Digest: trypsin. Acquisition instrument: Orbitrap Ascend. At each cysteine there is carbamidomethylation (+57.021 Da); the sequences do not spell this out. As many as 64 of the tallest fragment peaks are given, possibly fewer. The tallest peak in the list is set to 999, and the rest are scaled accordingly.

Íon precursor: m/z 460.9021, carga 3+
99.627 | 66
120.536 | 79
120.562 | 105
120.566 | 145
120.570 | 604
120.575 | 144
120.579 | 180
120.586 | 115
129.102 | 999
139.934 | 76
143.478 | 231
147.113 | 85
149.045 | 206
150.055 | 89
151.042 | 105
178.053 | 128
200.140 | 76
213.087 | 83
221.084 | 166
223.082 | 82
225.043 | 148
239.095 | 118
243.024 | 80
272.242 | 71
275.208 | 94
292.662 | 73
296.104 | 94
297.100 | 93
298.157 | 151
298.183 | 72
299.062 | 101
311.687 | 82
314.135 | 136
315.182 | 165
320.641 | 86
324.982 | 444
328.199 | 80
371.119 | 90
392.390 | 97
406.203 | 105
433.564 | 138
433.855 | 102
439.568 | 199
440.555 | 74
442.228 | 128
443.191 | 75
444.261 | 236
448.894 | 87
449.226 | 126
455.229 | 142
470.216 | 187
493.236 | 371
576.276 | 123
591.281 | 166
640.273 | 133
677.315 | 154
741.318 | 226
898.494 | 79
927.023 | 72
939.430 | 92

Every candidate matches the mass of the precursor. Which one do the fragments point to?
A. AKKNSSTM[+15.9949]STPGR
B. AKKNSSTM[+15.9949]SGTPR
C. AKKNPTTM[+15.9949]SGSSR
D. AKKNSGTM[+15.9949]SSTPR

Candidate C.

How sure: firm, 99%
Assigned peaks:
493.236: y5
741.318: y7
439.568: precursor-64^3
470.216: y9^2
591.281: y11^2
455.229: precursor-17^3
640.273: y6
576.276: y6-64
406.203: y4
939.430: y9
320.641: y6^2
311.687: b6-18^2
200.140: b2